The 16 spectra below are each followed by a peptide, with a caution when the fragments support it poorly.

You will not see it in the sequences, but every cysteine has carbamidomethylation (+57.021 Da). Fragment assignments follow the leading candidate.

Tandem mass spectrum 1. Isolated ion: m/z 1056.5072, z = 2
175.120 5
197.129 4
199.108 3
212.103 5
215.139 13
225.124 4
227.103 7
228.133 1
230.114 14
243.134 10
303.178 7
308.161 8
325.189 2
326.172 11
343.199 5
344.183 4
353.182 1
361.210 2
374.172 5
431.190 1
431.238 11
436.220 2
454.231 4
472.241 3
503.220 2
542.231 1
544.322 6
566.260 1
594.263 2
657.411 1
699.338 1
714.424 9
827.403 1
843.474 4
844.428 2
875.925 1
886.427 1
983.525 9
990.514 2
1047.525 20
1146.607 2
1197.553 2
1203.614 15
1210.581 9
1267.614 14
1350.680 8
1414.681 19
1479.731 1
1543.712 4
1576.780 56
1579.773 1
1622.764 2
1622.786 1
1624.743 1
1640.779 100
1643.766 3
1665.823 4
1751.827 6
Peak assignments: 175.120 = y1+ +R, 303.178 = y2+ +Q, 431.238 = y3+ +Q, 544.322 = y4+ +L, 657.411 = y5+ +L, 714.424 = y6+ +G, 843.474 = y7+ +E, 990.514 = y8+ +M[+15.9949], 1047.525 = y9+ +G, 1210.581 = y10+ +Y, 1267.614 = y11+ +G, 1414.681 = y12+ +F, 1543.712 = y13+ +E, 1640.779 = y14+ +P, 243.134 = b2+ +EI, 344.183 = b3+ +T, 472.241 = b4+ +Q, 983.525 = y9-CH4SO+, 1203.614 = y11-CH4SO+, 1350.680 = y12-CH4SO+, 699.338 = y12-NH3++, 1479.731 = y13-CH4SO+, 1576.780 = y14-CH4SO+, 1622.764 = y14-H2O+, 1751.827 = y15-NH3+, 875.925 = y15-H2O++, 225.124 = b2-H2O+, 326.172 = b3-H2O+, 454.231 = b4-H2O+, 827.403 = b7-H2O+, 215.139 = a2+, 199.108 = PE-CO internal, 212.103 = TQ-H2O internal, 227.103 = PE internal, 230.114 = TQ internal, 325.189 = ITQ-H2O internal, 343.199 = ITQ internal, 374.172 = PEF internal
Match: EITQPEFGYGM[+15.9949]EGLLQQR
Confidence: 0.99
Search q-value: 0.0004 | Source protein: Glycogen synthase (glgA, A0A7H8ULP1) | Protein positions: 218-235

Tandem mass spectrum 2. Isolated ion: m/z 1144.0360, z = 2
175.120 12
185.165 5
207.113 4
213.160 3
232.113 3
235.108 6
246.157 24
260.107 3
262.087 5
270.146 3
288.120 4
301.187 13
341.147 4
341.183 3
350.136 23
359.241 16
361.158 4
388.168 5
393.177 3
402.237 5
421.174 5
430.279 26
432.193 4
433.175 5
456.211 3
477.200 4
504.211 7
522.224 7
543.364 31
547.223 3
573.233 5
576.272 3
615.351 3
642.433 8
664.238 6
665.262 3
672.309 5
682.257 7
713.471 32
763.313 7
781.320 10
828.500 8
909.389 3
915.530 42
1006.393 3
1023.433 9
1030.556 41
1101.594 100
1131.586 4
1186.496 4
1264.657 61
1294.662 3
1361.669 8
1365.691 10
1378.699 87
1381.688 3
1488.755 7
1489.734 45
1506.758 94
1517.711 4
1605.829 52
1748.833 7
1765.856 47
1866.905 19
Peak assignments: 175.120 = y1+ +R, 246.157 = y2+ +A, 359.241 = y3+ +I, 430.279 = y4+ +A, 543.364 = y5+ +L, 642.433 = y6+ +V, 713.471 = y7+ +A, 828.500 = y8+ +D, 915.530 = y9+ +S, 1030.556 = y10+ +D, 1101.594 = y11+ +A, 1264.657 = y12+ +Y, 1378.699 = y13+ +N, 1506.758 = y14+ +Q, 1605.829 = y15+ +V, 1765.856 = y16+ +C, 1866.905 = y17+ +T, 235.108 = b2+ +YA, 350.136 = b3+ +D, 421.174 = b4+ +A, 522.224 = b5+ +T, 682.257 = b6+ +C, 781.320 = b7+ +V, 909.389 = b8+ +Q, 1023.433 = b9+ +N, 1186.496 = b10+ +Y, 1361.669 = y13-NH3+, 1488.755 = y14-H2O+, 1489.734 = y14-NH3+, 1748.833 = y16-NH3+, 504.211 = b5-H2O+, 664.238 = b6-H2O+, 763.313 = b7-H2O+, 1006.393 = b9-NH3+, 207.113 = a2+, 393.177 = a4+, 185.165 = VL-CO internal, 213.160 = VL internal, 232.113 = CV-CO internal, 260.107 = CV internal, 262.087 = TC internal, 288.120 = DAT internal, 361.158 = TCV internal, 388.168 = CVQ internal, 432.193 = ATCV internal
Match: YADATCVQNYADSDAVLAIAR
Confidence: 0.99
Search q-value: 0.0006 | Source protein: ATP-grasp domain-containing protein (HWQ14_13495, A0A7H8UFI1) | Protein positions: 44-64

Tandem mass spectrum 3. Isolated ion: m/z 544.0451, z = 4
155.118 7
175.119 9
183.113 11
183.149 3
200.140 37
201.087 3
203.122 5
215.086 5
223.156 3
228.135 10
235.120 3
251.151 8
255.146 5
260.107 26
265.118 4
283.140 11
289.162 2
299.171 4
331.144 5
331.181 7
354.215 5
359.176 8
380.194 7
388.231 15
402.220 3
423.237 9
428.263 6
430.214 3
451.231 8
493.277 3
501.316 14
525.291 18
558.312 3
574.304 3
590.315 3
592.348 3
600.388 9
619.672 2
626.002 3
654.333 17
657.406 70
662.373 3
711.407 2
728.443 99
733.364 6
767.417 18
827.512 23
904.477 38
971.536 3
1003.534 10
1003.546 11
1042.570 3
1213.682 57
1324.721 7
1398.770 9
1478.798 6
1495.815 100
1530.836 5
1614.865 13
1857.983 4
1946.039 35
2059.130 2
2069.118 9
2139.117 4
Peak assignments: 175.119 = y1+ +R, 388.231 = y4+ +GVG, 525.291 = y5+ +H, 654.333 = y6+ +E, 767.417 = y7+ +L, 904.477 = y8+ +H, 1003.546 = y9+ +V, 1213.682 = y11+ +PI, 1398.770 = y13+ +GQ, 1495.815 = y14+ +P, 1946.039 = y18+, 2059.130 = y19+ +L, 228.135 = b2+ +NL, 299.171 = b3+ +A, 1324.721 = y12-NH3+, 662.373 = y12-H2O++, 1478.798 = y14-NH3+, 1614.865 = y15-H2O+, 1857.983 = y17-NH3+, 200.140 = a2+, 201.087 = AE internal, 223.156 = LH-CO internal, 235.120 = HP internal, 251.151 = LH internal, 283.140 = PGQ internal, 380.194 = ELH internal, 451.231 = AELH internal, 493.277 = PGQPI internal, 592.348 = PGQPIV internal
Match: NLAELHPGQPIVHLEHGVGR
Confidence: 0.99
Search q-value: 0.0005

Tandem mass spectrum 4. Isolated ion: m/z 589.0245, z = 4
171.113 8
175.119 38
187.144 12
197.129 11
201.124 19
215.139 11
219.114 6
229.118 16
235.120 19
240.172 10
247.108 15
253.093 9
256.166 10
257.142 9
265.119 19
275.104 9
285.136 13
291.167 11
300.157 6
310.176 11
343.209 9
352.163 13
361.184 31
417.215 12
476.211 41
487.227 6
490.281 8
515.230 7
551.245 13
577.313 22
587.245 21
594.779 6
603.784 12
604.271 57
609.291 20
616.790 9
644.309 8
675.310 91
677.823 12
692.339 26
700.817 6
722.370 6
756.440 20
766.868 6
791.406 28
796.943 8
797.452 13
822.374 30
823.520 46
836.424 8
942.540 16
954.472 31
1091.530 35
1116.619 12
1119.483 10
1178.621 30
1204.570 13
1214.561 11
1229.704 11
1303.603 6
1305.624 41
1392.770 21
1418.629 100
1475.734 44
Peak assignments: 175.119 = y1+ +R, 361.184 = y3+ +AD, 476.211 = y4+ +D, 604.271 = y5+ +Q, 675.310 = y6+ +A, 822.374 = y7+ +F, 285.136 = b2+ +HF, 1119.483 = b9+, 616.790 = b10++ +I, 1303.603 = b11+ +A, 1418.629 = b12+ +D, 587.245 = y5-NH3+, 609.291 = y11-NH3++, 766.868 = y14-NH3++, 1214.561 = b10-H2O+, 700.817 = b12-H2O++, 257.142 = a2+, 187.144 = TI-CO internal, 197.129 = TI-H2O internal, 201.124 = VT internal, 215.139 = TI internal, 219.114 = FA internal, 229.118 = DL internal, 300.157 = IAD internal
Match: HFDEM[+15.9949]KDVTIADLFAQDADR
Confidence: 0.99
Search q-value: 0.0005 | Source protein: Glucose-6-phosphate isomerase (pgi, A0A7H8UA80) | Protein positions: 18-37

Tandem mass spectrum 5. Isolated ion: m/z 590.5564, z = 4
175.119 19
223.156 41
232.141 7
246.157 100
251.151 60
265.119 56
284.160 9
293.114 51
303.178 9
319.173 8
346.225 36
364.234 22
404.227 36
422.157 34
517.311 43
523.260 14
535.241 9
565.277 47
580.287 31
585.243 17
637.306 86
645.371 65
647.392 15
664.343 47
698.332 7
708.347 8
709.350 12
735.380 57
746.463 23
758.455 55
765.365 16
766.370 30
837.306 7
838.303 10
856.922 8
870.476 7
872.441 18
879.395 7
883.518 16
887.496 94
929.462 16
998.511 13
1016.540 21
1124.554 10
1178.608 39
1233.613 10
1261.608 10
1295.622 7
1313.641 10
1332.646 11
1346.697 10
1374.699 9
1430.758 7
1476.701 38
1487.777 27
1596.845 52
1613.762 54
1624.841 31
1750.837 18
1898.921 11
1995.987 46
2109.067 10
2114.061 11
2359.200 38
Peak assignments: 175.119 = y1+ +R, 246.157 = y2+ +A, 565.277 = y5+ +GFD, 664.343 = y6+ +V, 735.380 = y7+ +A, 872.441 = y8+ +H, 929.462 = y9+ +G, 1313.641 = y12+ +QQQ, 1476.701 = y13+ +Y, 1613.762 = y14+ +H, 856.922 = y15++ +V, 1898.921 = y17+ +SV, 1995.987 = y18+ +P, 2109.067 = y19+ +L, 251.151 = b2+ +HL, 364.234 = b3+ +L, 647.392 = b6+ +PSV, 746.463 = b7+ +V, 883.518 = b8+ +H, 1430.758 = b12+, 1487.777 = b13+ +G, 1624.841 = b14+ +H, 2114.061 = b19+, 1295.622 = y12-H2O+, 346.225 = b3-H2O+, 223.156 = a2+, 1596.845 = a14+, 2359.200 = precursor+, 284.160 = PSV internal
Match: HLLPSVVHYQQQGHAVGFDAR
Confidence: 0.99
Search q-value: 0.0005

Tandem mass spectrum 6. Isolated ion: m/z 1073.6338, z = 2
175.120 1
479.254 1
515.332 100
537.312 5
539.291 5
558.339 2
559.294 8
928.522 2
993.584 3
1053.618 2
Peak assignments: 175.120 = y1+ +R, 515.332 = y4+ +QIV, 479.254 = b4+, 928.522 = b18-NH3++
Match: LDHLKAHPGKPLPGVAQIVR
Confidence: 0.60

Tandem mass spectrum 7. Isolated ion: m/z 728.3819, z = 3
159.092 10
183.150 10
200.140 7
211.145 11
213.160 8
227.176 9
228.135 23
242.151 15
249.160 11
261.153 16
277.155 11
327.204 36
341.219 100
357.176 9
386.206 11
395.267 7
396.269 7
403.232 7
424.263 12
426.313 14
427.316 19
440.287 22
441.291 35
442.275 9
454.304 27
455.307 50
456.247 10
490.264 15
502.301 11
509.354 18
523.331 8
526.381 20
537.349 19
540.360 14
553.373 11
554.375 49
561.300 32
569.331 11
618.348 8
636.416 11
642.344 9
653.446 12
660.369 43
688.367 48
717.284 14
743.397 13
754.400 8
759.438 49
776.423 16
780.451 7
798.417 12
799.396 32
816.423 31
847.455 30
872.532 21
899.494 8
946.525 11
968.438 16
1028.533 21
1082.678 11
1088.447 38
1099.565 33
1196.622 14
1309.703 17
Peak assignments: 403.232 = y3+ +QQK, 502.301 = y4+ +V, 688.367 = y6+ +GE, 816.423 = y7+ +Q, 242.151 = b3+ +AGL, 341.219 = b4+ +V, 456.247 = b5+ +D, 569.331 = b6+ +I, 386.206 = y3-NH3+, 798.417 = y7-H2O+, 799.396 = y7-NH3+, 357.176 = EVQ internal
Match: AGLVDILGASGAENVQGEVQQK
Confidence: 0.90
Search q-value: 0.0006

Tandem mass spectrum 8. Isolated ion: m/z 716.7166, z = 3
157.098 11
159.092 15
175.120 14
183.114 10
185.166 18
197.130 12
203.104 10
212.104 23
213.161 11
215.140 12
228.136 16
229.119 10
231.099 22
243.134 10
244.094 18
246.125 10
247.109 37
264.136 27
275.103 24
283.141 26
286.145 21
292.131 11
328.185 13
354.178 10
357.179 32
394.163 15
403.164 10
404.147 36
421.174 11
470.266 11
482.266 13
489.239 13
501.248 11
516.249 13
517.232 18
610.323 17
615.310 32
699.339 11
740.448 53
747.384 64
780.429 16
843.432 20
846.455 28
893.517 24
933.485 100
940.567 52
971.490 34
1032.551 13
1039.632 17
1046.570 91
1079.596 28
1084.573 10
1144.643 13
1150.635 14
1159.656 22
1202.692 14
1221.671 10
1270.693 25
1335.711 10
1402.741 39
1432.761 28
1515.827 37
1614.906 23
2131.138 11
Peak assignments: 482.266 = y4+, 610.323 = y5+ +Q, 747.384 = y6+ +H, 846.455 = y7+ +V, 933.485 = y8+ +S, 1046.570 = y9+ +L, 1159.656 = y10+ +I, 1402.741 = y12+ +DQ, 1515.827 = y13+ +L, 1614.906 = y14+ +V, 292.131 = b2+ +QY, 421.174 = b3+ +E, 1270.693 = y11-NH3+, 275.103 = b2-NH3+, 403.164 = b3-H2O+, 404.147 = b3-NH3+, 516.249 = b4-H2O+, 517.232 = b4-NH3+, 843.432 = b7-H2O+, 971.490 = b8-H2O+, 1084.573 = b9-H2O+, 264.136 = a2+, 185.166 = IV-CO internal, 213.161 = IV internal, 215.140 = EI-CO internal, 229.119 = LD internal, 243.134 = EI internal, 244.094 = DQ internal, 357.179 = LDQ internal, 470.266 = LDQI internal
Match: QYEIVLDQILSVHQTYAK
Confidence: 0.99
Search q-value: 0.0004 | Source protein: Tar ligand binding domain-containing protein (HWQ14_16170, A0A7H8UGV2) | Protein positions: 155-172

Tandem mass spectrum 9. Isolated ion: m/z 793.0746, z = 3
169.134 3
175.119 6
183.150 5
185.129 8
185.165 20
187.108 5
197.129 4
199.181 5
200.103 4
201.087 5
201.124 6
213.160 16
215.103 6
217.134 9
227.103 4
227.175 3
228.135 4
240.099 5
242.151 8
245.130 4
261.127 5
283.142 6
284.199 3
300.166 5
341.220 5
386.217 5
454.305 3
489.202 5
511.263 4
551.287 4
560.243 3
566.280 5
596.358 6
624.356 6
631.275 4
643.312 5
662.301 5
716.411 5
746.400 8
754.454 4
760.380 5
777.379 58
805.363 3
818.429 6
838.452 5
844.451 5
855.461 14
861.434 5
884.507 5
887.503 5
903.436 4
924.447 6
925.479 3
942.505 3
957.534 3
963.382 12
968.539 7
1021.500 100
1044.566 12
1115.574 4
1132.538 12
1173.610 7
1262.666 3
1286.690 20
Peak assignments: 551.287 = y5+, 777.379 = y7+ +PE, 924.447 = y8+ +F, 1021.500 = y9+ +P, 511.263 = y9++, 1262.666 = y11+ +LQ, 213.160 = b2+ +VI, 284.199 = b3+ +A, 341.220 = b4+ +G, 454.305 = b5+ +I, 855.461 = b9+, 968.539 = b10+ +I, 1115.574 = b11+ +M[+15.9949], 201.124 = y2-NH3+, 662.301 = y6-H2O+, 1132.538 = y10-NH3+, 566.280 = y10-H2O++, 185.165 = a2+, 185.129 = IA internal, 217.134 = PF-CO internal, 227.103 = PE internal, 228.135 = IN internal, 242.151 = LQ internal, 245.130 = PF internal, 261.127 = IM[+15.9949] internal, 489.202 = PEFD internal, 631.275 = PEFDAA internal
Match: VIAGINADTIM[+15.9949]LQPFPEFDAAK
Confidence: 0.99
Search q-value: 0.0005 | Source protein: Valine--tRNA ligase (valS, A0A2T4XVF7) | Protein positions: 767-788

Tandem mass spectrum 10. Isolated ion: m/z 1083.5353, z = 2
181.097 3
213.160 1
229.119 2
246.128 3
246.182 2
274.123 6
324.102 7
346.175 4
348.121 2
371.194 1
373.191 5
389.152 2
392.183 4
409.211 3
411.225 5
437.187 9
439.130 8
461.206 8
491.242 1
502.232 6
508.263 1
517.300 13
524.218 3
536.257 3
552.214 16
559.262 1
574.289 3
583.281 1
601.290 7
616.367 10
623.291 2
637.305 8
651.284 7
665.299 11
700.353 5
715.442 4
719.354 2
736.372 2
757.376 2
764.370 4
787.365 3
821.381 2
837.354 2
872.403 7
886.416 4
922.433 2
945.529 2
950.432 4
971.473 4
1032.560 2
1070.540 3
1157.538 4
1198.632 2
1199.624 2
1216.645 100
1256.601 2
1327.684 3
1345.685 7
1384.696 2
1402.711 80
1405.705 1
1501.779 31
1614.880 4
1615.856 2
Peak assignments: 246.182 = y2+ +VK, 517.300 = y5+ +GDV, 616.367 = y6+ +V, 715.442 = y7+ +V, 945.529 = y9+ +TE, 1032.560 = y10+ +S, 1216.645 = y12+ +PS, 1345.685 = y13+ +E, 1402.711 = y14+ +G, 1501.779 = y15+ +V, 229.119 = b2+ +LD, 392.183 = b3+ +Y, 552.214 = b4+ +C, 665.299 = b5+ +L, 764.370 = b6+ +V, 821.381 = b7+ +G, 950.432 = b8+ +E, 1198.632 = y12-H2O+, 1199.624 = y12-NH3+, 1327.684 = y13-H2O+, 1384.696 = y14-H2O+, 524.218 = a4+, 637.305 = a5+, 736.372 = a6+, 922.433 = a8+, 213.160 = LV internal, 246.128 = CL-CO internal, 274.123 = CL internal, 324.102 = YC internal, 371.194 = VVGD internal, 373.191 = CLV internal, 437.187 = YCL internal, 439.130 = DYC internal, 536.257 = YCLV internal
Match: LDYCLVGEPSSTEVVGDVVK
Confidence: 0.99
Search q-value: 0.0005 | Source protein: Succinyl-diaminopimelate desuccinylase (dapE, A0A377LUS5) | Protein positions: 155-174

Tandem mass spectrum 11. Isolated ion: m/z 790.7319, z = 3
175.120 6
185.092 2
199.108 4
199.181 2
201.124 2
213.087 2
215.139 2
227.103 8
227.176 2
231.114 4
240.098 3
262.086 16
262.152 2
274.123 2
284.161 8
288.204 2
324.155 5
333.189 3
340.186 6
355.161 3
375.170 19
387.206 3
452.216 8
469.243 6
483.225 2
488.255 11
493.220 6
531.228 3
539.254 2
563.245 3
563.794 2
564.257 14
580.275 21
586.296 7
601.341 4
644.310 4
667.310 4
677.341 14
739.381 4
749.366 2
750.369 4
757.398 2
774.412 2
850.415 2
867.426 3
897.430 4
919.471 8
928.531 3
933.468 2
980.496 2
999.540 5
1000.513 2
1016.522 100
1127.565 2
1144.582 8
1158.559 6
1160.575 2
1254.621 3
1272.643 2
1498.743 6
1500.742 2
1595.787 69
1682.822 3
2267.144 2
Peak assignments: 175.120 = y1+ +R, 262.152 = y2+ +S, 333.189 = y3+ +A, 493.220 = y4+ +C, 564.257 = y5+ +A, 677.341 = y6+ +L, 919.471 = y8+ +EL, 1016.522 = y9+ +P, 1144.582 = y10+ +Q, 1272.643 = y11+ +Q, 1498.743 = y13+ +PE, 1595.787 = y14+ +P, 1682.822 = y15+ +S, 262.086 = b2+ +TC, 375.170 = b3+ +I, 488.255 = b4+ +I, 601.341 = b5+ +L, 274.123 = y5-NH3++, 387.206 = y7-NH3++, 1127.565 = y10-NH3+, 563.794 = y10-H2O++, 1254.621 = y11-H2O+, 933.468 = y17-NH3++, 757.398 = b7-H2O+, 185.092 = SP internal, 199.108 = PE-CO internal, 199.181 = II-CO internal, 201.124 = LS internal, 227.103 = PE internal, 227.176 = II internal, 324.155 = PPE internal, 340.186 = PEL internal, 355.161 = PEQ internal, 452.216 = PPEQ internal, 483.225 = PEQQ internal, 580.275 = PPEQQ internal
Match: TCIILSSPPEQQPELLACASR
Confidence: 0.99
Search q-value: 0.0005

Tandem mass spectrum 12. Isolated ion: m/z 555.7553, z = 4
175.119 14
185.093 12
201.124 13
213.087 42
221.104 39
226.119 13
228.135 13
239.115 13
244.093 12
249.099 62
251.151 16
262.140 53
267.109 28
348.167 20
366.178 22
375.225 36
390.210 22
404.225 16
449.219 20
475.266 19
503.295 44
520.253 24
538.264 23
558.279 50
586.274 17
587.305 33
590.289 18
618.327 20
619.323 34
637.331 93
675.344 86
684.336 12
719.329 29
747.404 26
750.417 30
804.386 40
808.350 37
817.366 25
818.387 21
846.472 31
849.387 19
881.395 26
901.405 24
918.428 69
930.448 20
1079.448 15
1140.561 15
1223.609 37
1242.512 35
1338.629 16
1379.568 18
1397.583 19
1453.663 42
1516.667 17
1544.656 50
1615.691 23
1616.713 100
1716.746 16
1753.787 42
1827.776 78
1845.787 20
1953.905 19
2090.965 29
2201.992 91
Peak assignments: 262.140 = y2+ +DK, 375.225 = y3+ +I, 587.305 = y5+ +PD, 1223.609 = y10+, 1338.629 = y11+ +D, 1453.663 = y12+ +D, 1616.713 = y13+ +Y, 1753.787 = y14+ +H, 1953.905 = y16+ +VT, 2090.965 = y17+ +H, 267.109 = b2+ +EH, 366.178 = b3+ +V, 1845.787 = b15+, 249.099 = b2-H2O+, 348.167 = b3-H2O+, 449.219 = b4-H2O+, 586.274 = b5-H2O+, 1397.583 = b11-H2O+, 1544.656 = b12-H2O+, 1615.691 = b13-H2O+, 808.350 = b13-H2O++, 1827.776 = b15-H2O+, 239.115 = a2+, 185.093 = PD-CO internal, 201.124 = VT internal, 213.087 = PD internal
Match: EHVTHYDDDRFFAPDIDK
Confidence: 0.99
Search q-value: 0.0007 | Source protein: Histidine ammonia-lyase (hutH, A0A7H8UJL0) | Protein positions: 471-488

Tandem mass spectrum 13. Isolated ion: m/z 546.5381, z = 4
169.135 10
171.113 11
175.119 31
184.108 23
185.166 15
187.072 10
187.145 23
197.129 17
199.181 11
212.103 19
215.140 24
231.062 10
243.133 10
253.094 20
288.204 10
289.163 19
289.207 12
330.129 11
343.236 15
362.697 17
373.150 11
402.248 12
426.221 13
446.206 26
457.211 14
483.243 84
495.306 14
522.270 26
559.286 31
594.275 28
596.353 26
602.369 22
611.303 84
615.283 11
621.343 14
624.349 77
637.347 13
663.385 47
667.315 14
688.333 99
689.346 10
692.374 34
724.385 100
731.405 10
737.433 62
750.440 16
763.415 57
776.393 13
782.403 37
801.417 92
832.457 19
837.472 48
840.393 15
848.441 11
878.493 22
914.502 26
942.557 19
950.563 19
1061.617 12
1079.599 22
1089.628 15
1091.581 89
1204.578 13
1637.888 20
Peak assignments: 840.393 = y7+, 1204.578 = y11+, 667.315 = y12++ +E, 495.306 = b5+, 624.349 = b6+ +E, 737.433 = b7+ +L, 776.393 = y7-CH4SO+, 594.275 = y11-NH3++, 175.119 = b3-H2O++, 692.374 = b14-NH3++, 596.353 = a6+
Match: LRPGAELLEGAHVGNFVEM[+15.9949]K
Confidence: 0.90
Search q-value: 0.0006 | Source protein: Bifunctional protein GlmU (glmU, A0A2T4Y658) | Protein positions: 332-351

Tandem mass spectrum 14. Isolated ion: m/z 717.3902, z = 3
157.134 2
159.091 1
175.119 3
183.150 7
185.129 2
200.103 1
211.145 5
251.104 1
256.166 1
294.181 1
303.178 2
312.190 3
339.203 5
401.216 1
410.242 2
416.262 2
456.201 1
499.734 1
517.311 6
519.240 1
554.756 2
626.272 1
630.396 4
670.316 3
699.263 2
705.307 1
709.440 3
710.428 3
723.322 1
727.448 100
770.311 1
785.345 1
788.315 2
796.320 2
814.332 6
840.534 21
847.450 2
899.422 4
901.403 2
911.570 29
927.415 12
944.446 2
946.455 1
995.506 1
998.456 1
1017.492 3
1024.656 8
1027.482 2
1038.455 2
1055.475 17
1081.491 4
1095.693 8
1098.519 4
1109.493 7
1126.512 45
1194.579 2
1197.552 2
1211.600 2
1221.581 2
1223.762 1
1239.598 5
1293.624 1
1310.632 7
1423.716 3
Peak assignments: 175.119 = y1+ +R, 303.178 = y3+ +AG, 416.262 = y4+ +L, 517.311 = y5+ +T, 630.396 = y6+ +L, 727.448 = y7+ +P, 840.534 = y8+ +L, 911.570 = y9+ +A, 1024.656 = y10+ +L, 1095.693 = y11+ +A, 456.201 = b4+, 814.332 = b7+ +CTP, 927.415 = b8+ +I, 1055.475 = b9+ +Q, 1126.512 = b10+ +A, 1239.598 = b11+ +L, 1310.632 = b12+ +A, 1423.716 = b13+ +L, 709.440 = y7-H2O+, 710.428 = y7-NH3+, 699.263 = b6-H2O+, 796.320 = b7-H2O+, 1038.455 = b9-NH3+, 519.240 = b9-H2O++, 1109.493 = b10-NH3+, 554.756 = b10-H2O++, 1221.581 = b11-H2O+, 899.422 = a8+, 1027.482 = a9+, 1098.519 = a10+, 1211.600 = a11+, 157.134 = AL-CO internal, 183.150 = PI-CO internal, 185.129 = AL internal, 200.103 = QA internal, 211.145 = PI internal, 256.166 = ALA internal, 294.181 = TPI-H2O internal, 312.190 = TPI internal, 339.203 = PIQ internal, 410.242 = PIQA internal
Match: GFHNCTPIQALALPLTLAGR
Confidence: 0.99
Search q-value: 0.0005 | Source protein: ATP-dependent RNA helicase RhlB (rhlB, A0AB37VP67) | Protein positions: 28-47

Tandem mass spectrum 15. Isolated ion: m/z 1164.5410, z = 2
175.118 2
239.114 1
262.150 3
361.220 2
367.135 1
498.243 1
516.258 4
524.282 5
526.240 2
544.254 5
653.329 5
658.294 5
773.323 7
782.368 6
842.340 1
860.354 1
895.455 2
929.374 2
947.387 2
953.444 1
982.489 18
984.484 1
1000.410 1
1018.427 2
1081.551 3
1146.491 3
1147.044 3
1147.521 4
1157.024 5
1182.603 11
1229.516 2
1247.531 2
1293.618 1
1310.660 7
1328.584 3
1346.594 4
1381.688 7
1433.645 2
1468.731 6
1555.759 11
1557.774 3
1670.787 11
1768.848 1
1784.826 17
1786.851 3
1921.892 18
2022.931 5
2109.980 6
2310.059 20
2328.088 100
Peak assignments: 175.118 = y1+ +R, 262.150 = y2+ +S, 361.220 = y3+ +V, 524.282 = y4+ +Y, 653.329 = y5+ +E, 782.368 = y6+ +E, 895.455 = y7+ +L, 982.489 = y8+ +S, 1081.551 = y9+ +V, 1182.603 = y10+ +T, 1310.660 = y11+ +Q, 1381.688 = y12+ +A, 1468.731 = y13+ +S, 1555.759 = y14+ +S, 1670.787 = y15+ +D, 1784.826 = y16+ +N, 1921.892 = y17+ +H, 2022.931 = y18+ +T, 2109.980 = y19+ +S, 544.254 = b5+, 658.294 = b6+ +N, 773.323 = b7+ +D, 860.354 = b8+ +S, 947.387 = b9+ +S, 1018.427 = b10+ +A, 1146.491 = b11+ +Q, 1247.531 = b12+ +T, 1346.594 = b13+ +V, 1433.645 = b14+ +S, 1293.618 = y11-NH3+, 526.240 = b5-H2O+, 842.340 = b8-H2O+, 929.374 = b9-H2O+, 1000.410 = b10-H2O+, 1229.516 = b12-H2O+, 1328.584 = b13-H2O+, 516.258 = a5+, 2328.088 = precursor+, 239.114 = TH internal, 367.135 = HND internal
Match: FASTHNDSSAQTVSLEEYVSR
Confidence: 0.99
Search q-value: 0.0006 | Source protein: Chaperone protein HtpG (htpG, A0A7H8UKB1) | Protein positions: 402-422

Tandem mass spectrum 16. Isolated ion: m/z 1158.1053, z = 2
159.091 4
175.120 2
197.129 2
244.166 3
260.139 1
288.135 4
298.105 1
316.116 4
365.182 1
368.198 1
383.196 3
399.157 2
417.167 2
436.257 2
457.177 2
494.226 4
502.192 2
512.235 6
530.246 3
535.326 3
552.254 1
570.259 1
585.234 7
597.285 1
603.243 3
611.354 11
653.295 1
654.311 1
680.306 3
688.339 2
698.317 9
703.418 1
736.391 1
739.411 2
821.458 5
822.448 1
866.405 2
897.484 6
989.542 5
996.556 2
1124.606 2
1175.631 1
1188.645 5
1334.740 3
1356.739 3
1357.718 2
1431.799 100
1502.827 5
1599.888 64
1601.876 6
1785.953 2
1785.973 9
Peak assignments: 244.166 = y2+ +PK, 611.354 = y6+, 739.411 = y7+ +Q, 897.484 = y9+ +SA, 996.556 = y10+ +V, 1124.606 = y11+ +Q, 1334.740 = y13+ +PI, 1431.799 = y14+ +P, 1502.827 = y15+ +A, 1599.888 = y16+ +P, 1785.973 = y17+ +W, 316.116 = b3+ +EGE, 530.246 = b5+ +IT, 298.105 = b3-H2O+, 512.235 = b5-H2O+, 698.317 = b6-H2O+, 866.405 = b8-H2O+, 260.139 = TW-CO internal, 288.135 = TW internal, 436.257 = PPIQ internal, 535.326 = PPIQV internal, 159.091 = immonium W
Match: EGEITWPAPPIQVSAQPQAAPK
Confidence: 0.98
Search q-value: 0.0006

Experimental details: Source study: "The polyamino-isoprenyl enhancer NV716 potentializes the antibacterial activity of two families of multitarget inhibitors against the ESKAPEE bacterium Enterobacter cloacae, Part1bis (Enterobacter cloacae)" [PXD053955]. Taxonomy: Enterobacter cloacae. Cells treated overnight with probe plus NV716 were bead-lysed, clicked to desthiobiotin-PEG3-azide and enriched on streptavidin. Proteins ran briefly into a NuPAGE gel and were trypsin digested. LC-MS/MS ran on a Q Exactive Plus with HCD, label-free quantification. The digest was prepared with trypsin. Measurements were performed with Q Exactive Plus as the instrument. Multiply charged fragments may be listed at their singly charged m/z, since the data were charge-deconvoluted.